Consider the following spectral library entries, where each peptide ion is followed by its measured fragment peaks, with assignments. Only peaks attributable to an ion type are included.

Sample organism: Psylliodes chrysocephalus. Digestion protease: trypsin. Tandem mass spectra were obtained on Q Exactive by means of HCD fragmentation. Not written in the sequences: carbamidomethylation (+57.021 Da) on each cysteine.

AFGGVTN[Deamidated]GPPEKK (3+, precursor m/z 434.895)
MZ:120.081 h:100 assignment:imm. F
MZ:129.102 h:23 assignment:y1-H2O
MZ:130.086 h:5 assignment:y1-NH3
MZ:147.113 h:10 assignment:y1
MZ:191.118 h:84 assignment:a2
MZ:201.123 h:5 assignment:internal-VT
MZ:205.096 h:4 assignment:internal-FG
MZ:214.119 h:15 assignment:internal-GGV
MZ:219.113 h:17 assignment:b2
MZ:258.122 h:12 assignment:b3-H2O
MZ:262.118 h:5 assignment:internal-FGG
MZ:275.206 h:7 assignment:y2
MZ:299.680 h:3 assignment:y5²⁺
MZ:315.166 h:11 assignment:internal-GGVT
MZ:328.193 h:9 assignment:y6²⁺
MZ:385.703 h:5 assignment:y7²⁺
MZ:427.222 h:5 assignment:y8-H2O²⁺
MZ:452.249 h:4 assignment:internal-PPEK
MZ:501.302 h:9 assignment:y4
MZ:514.272 h:5 assignment:y10²⁺
MZ:533.781 h:8 assignment:y11-H2O²⁺
MZ:542.785 h:18 assignment:y11²⁺
MZ:598.354 h:13 assignment:y5
MZ:655.378 h:21 assignment:y6
MZ:752.392 h:5 assignment:y7-H2O
MZ:770.404 h:26 assignment:y7
MZ:853.436 h:6 assignment:y8-H2O
MZ:871.451 h:20 assignment:y8
ID confidence: very strong

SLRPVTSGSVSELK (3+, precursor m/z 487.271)
MZ:102.055 h:38 assignment:imm. E
MZ:129.102 h:92 assignment:y1-H2O
MZ:130.086 h:39 assignment:y1-NH3
MZ:147.113 h:82 assignment:y1
MZ:173.129 h:71 assignment:a2
MZ:260.196 h:75 assignment:y2
MZ:357.223 h:52 assignment:b3
MZ:476.272 h:100 assignment:y4
MZ:553.346 h:93 assignment:b5
MZ:575.338 h:49 assignment:y5
MZ:636.381 h:42 assignment:b6-H2O
MZ:654.394 h:45 assignment:b6
MZ:662.374 h:39 assignment:y6
MZ:719.394 h:54 assignment:y7
MZ:806.424 h:54 assignment:y8
ID confidence: strong

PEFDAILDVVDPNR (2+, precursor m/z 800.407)
MZ:120.081 h:26 assignment:imm. F
MZ:175.119 h:11 assignment:y1
MZ:199.108 h:32 assignment:a2
MZ:227.103 h:58 assignment:b2
MZ:374.172 h:19 assignment:b3
MZ:386.214 h:100 assignment:y3
MZ:489.198 h:29 assignment:b4
MZ:501.242 h:12 assignment:y4
MZ:560.233 h:36 assignment:b5
MZ:600.309 h:11 assignment:y5
MZ:645.322 h:11 assignment:a6
MZ:673.318 h:17 assignment:b6
MZ:699.379 h:23 assignment:y6
MZ:814.405 h:33 assignment:y7
MZ:927.490 h:59 assignment:y8
MZ:1040.574 h:25 assignment:y9
MZ:1111.607 h:18 assignment:y10
MZ:1226.637 h:16 assignment:y11
MZ:1373.706 h:28 assignment:y12
ID confidence: very strong

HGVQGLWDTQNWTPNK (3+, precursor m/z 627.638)
MZ:159.092 h:89 assignment:imm. W
MZ:261.156 h:23 assignment:y2
MZ:358.208 h:100 assignment:y3
MZ:459.256 h:36 assignment:y4
MZ:479.237 h:40 assignment:b5
MZ:564.326 h:21 assignment:a6
MZ:592.320 h:92 assignment:b6
MZ:759.376 h:25 assignment:y6
MZ:778.404 h:20 assignment:b7
MZ:893.426 h:23 assignment:b8
ID confidence: very strong